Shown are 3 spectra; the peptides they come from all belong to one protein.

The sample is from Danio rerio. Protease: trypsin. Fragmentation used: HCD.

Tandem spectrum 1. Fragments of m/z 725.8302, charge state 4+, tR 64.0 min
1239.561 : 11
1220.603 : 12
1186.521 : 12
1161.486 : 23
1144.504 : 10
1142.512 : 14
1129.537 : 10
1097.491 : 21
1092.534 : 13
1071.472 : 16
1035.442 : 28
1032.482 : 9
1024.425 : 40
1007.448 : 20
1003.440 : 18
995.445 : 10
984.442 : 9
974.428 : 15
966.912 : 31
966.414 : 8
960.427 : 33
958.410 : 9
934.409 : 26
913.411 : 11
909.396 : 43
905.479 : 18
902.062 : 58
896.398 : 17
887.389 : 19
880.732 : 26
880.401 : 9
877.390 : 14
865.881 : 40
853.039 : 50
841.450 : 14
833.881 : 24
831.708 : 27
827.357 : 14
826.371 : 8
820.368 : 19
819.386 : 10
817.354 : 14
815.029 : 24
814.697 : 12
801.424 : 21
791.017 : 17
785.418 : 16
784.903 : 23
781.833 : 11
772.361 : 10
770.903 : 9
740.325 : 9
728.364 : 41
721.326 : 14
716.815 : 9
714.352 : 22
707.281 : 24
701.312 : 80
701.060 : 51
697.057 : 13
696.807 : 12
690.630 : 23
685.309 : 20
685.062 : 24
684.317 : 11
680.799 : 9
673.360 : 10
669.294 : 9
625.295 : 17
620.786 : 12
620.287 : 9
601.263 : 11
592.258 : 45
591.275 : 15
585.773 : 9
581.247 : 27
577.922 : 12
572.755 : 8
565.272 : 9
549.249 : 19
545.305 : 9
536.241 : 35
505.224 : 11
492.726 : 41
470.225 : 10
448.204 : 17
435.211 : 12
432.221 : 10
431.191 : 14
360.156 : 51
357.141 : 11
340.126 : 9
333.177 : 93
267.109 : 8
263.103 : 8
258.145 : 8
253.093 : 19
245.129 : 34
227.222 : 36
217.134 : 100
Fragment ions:
- 333.177: y3 +GEK
- 448.204: y4 +N[Deamidated]
- 505.224: y5 +G
- 592.258: y6 +S
- 707.281: y7 +D
- 820.368: y8 +I
- 1024.425: y10 +GM[Oxidation]
- 1161.486: y11 +H
- 581.247: y11 2+
- 680.799: y13 2+ +AQ
- 781.833: y15 2+ +MA
- 817.354: y16 2+ +A
- 865.881: y17 2+ +P
- 909.396: y18 2+ +S
- 966.912: y19 2+ +D
- 1035.442: y20 2+ +H
- 690.630: y20 3+
- 1142.512: y22 2+ +TL
- 791.017: y23 3+ +S
- 814.697: y24 3+ +A
- 853.039: y25 3+ +D
- 902.062: y26 3+ +F
- 934.409: y27 3+ +P
- 701.060: y27 4+
- 585.773: b11 2+
- 258.145: y2-H2O
- 960.427: y10-CH4SO
- 1097.491: y11-CH4SO
- 549.249: y11-CH4SO 2+
- 833.881: y17-CH4SO 2+
- 958.410: y19-NH3 2+
- 1003.440: y20-CH4SO 2+
- 625.295: b12-H2O 2+
- 721.326: precursor-H2O 4+
- 340.126: int(HDS)
- 360.156: int(PFD)
- 431.191: int(PFDA)
- 701.312: y27 4+ iso1
- 815.029: y24 3+ iso1
First choice: VPFDASTLHDSPAMAAQHGM[Oxidation]IDSGN[Deamidated]GEK, high, 99%

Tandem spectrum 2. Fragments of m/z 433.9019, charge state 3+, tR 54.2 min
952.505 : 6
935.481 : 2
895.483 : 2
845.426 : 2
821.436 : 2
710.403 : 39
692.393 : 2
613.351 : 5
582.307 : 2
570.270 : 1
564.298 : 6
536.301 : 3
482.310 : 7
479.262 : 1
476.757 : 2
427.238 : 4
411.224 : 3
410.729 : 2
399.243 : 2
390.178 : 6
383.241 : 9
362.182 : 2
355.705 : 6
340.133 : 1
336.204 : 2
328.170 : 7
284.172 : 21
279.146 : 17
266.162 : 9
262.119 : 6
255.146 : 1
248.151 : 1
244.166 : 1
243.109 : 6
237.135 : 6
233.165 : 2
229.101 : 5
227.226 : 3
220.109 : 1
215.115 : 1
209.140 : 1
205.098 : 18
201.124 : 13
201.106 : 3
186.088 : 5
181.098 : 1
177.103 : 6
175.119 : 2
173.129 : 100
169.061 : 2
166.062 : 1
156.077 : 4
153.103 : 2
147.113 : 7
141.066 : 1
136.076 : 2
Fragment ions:
- 147.113: y1 +K
- 284.172: y2 +H
- 383.241: y3 +V
- 482.310: y4 +V
- 613.351: y5 +M
- 710.403: y6 +P
- 355.705: y6 2+
- 895.483: y8 +GQ
- 952.505: y9 +G
- 476.757: y9 2+
- 201.124: b2 +SL
- 266.162: y2-H2O
- 821.436: y7-NH3
- 411.224: y7-NH3 2+
- 935.481: y9-NH3
- 173.129: a2
- 177.103: int(FG-CO)
- 186.088: int(GQ)
- 201.106: int(PM-CO)
- 205.098: int(FG)
- 209.140: int(VH-CO)
- 229.101: int(PM)
- 237.135: int(VH)
- 243.109: int(GGQ)
- 262.119: int(FGG)
- 328.170: int(PMV)
- 336.204: int(VVH)
- 390.178: int(FGGQ)
- 427.238: int(PMVV)
- 564.298: int(PMVVH)
First choice: SLFGGQPMVVHK, high, 99%

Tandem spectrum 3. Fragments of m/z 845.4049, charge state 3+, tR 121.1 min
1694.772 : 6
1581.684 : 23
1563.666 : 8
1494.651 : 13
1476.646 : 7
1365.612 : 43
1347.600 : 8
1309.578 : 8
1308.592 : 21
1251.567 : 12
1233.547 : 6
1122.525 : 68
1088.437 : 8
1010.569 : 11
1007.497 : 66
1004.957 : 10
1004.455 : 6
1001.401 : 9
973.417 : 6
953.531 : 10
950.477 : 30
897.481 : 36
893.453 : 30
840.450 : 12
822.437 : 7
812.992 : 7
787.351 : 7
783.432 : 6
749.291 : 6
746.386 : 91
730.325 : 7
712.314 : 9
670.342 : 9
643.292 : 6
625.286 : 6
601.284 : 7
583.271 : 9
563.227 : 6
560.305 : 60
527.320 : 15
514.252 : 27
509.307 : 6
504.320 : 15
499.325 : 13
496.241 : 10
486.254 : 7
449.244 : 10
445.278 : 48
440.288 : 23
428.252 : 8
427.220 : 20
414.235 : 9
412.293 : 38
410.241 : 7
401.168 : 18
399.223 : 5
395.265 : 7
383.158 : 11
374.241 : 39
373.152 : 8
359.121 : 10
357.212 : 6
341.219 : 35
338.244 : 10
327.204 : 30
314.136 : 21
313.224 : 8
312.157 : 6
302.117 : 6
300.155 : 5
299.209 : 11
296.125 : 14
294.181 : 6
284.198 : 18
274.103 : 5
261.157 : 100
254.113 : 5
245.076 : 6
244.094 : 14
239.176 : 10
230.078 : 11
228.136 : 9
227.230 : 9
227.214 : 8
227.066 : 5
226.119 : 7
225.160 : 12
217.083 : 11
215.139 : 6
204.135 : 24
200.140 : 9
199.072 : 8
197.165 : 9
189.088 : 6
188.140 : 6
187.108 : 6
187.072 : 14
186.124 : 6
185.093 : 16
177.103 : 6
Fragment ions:
- 204.135: y2 +GK
- 261.157: y3 +G
- 374.241: y4 +L
- 445.278: y5 +A
- 560.305: y6 +D
- 746.386: y7 +W
- 893.453: y8 +F
- 950.477: y9 +G
- 1007.497: y10 +G
- 1122.525: y11 +D
- 1251.567: y12 +E
- 1308.592: y13 +G
- 1365.612: y14 +G
- 1494.651: y15 +E
- 1581.684: y16 +S
- 1694.772: y17 +L
- 1004.455: y20 2+ +PSE
- 284.198: b3 +GIL
- 341.219: b4 +G
- 440.288: b5 +V
- 527.320: b6 +S
- 840.450: b9 +PSE
- 953.531: b10 +L
- 186.124: y2-H2O
- 187.108: y2-NH3
- 357.212: y4-NH3
- 428.252: y5-NH3
- 1233.547: y12-H2O
- 1347.600: y14-H2O
- 1476.646: y15-H2O
- 1563.666: y16-H2O
- 509.307: b6-H2O
- 822.437: b9-H2O
- 313.224: a4
- 412.293: a5
- 499.325: a6
- 185.093: int(SP)
- 187.072: int(EG)
- 189.088: int(SE-CO)
- 199.072: int(SE-H2O)
- 217.083: int(SE)
- 227.066: int(ED-H2O)
- 228.136: int(LGG)
- 230.078: int(DGG)
- 244.094: int(EGG)
- 245.076: int(ED)
- 274.103: int(SEG)
- 296.125: int(PSE-H2O)
- 300.155: int(DAL)
- 302.117: int(WD)
- 314.136: int(PSE)
- 359.121: int(GGED)
- 373.152: int(WDA)
- 401.168: int(SPSE)
- 427.220: int(PSEL)
- 514.252: int(PSELS)
- 643.292: int(PSELSE)
- 1004.957: y20 2+ iso1
First choice: GILGVSPSELSEGGEDGGFWDALGGK, high, 99%

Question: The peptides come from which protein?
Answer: Gelsolin (gsna, A0A8M9P366).

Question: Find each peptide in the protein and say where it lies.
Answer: VPFDASTLHDSPAMAAQHGMIDSGNGEK (368-395), SLFGGQPMVVHK (494-505), GILGVSPSELSEGGEDGGFWDALGGK (580-605).

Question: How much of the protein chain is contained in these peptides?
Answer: Together they cover 66 out of 738 residues (9%).